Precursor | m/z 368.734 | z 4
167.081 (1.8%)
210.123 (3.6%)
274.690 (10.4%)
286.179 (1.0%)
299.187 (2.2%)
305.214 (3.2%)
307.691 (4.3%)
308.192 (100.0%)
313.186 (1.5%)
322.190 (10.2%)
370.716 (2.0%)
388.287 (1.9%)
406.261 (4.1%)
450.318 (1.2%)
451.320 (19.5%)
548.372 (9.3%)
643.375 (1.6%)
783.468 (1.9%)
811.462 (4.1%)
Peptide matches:
1. [TMTpro]-TAS[Dehydrated]PPALPK[TMTpro] 85%
Modifications: a TMTpro tag on the N-terminus, dehydration on S3 and a TMTpro tag on K9; Share of listed intensity explained: 29%; From protein: PR domain zinc finger protein 2 (PRDM2, Q13029); Neutral mass: 1470.907 Da; Residues whose order the peaks leave open: A2-P4, P5-A6
Ions assigned: 274.690 [y2^2], 305.214 [tag ion], 406.261 [b1], 451.320 [y1], 548.372 [y2], 643.375 [b4], 783.468 [a6], 811.462 [b6]

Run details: Sampled organism(s): Homo sapiens. Digestion enzyme: trypsin. Instrument = Orbitrap Ascend; fragmentation = HCD.